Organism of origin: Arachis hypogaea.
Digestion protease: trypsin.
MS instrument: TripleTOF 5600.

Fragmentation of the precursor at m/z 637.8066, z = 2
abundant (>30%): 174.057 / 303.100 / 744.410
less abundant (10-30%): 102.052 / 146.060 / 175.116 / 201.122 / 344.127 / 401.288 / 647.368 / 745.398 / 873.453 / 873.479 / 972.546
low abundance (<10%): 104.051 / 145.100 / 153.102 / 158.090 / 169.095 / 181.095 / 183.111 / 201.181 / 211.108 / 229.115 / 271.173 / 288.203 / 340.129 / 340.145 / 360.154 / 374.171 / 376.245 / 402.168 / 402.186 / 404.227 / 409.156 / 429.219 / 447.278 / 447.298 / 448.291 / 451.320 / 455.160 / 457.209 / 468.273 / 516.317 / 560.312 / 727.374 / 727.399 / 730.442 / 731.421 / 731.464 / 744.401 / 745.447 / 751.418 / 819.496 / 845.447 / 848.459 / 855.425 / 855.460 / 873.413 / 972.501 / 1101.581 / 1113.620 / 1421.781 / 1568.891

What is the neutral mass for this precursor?
Multiplying (m/z − 1.00728) by 2 gives a neutral mass of 1273.599 Da.

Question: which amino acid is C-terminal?
R (arginine).

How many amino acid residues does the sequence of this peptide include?
10 amino acid residues.

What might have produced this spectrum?
[+42.0106]-MEVEPMDLLR [99%]

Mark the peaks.
104.051 is imm M | 158.090 is y1-NH3 | 174.057 is b1 | 175.116 is y1 | 271.173 is y2-NH3 | 288.203 is y2 | 303.100 is b2 | 344.127 is int(PMD) | 374.171 is a3 | 401.288 is y3 | 402.168 is b3 | 457.209 is int(VEPM) | 516.317 is y4 | 727.374 is y6-NH3 | 744.410 is y6 | 855.425 is y7-H2O | 873.453 is y7 | 972.501 is y8 | 1101.581 is y9

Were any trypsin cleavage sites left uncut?
Missed cleavages: none.

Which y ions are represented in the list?
y1, y2, y3, y4, y6, y7, y8 and y9.